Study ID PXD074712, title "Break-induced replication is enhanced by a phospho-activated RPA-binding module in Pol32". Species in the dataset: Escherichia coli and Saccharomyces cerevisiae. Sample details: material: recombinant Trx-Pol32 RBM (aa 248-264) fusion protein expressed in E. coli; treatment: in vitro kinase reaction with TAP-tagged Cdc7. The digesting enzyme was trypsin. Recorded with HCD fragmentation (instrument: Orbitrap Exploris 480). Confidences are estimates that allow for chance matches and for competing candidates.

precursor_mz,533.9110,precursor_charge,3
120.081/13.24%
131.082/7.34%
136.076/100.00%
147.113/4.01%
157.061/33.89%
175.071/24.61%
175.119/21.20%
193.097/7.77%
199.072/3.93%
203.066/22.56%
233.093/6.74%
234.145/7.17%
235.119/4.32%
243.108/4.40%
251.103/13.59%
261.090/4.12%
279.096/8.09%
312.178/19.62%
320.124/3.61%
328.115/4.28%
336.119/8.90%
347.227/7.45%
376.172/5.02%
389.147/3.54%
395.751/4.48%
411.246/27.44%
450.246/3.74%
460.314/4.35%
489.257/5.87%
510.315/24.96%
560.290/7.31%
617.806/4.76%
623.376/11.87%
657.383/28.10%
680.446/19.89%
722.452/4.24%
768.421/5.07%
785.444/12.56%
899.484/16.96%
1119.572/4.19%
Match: SDYDGYNQFVVHR (99%)
Mods: none; Mass error: -0.1 ppm; Protein match: Tol-Pal system protein TolB (tolB, P0A857); Protein's organism: Escherichia coli; Peptide ends: one end was not made by the enzyme; Order not shown by the fragments: S1-D2, G5-Y6
Peak assignments: 136.076 is immonium Y, 657.383 is y(5), 411.246 is y(3), 510.315 is y(4), 175.071 is a(2), 203.066 is b(2), 175.119 is y(1), 312.178 is y(2), 899.484 is y(7), 251.103 is DY-CO internal, 120.081 is immonium F, 785.444 is y(6), 336.119 is YDG internal, 279.096 is DY internal, 560.290 is y(9)^2, 768.421 is y(6)-NH3, 617.806 is y(10)^2, 243.108 is NQ internal, 1119.572 is y(9), 450.246 is y(7)^2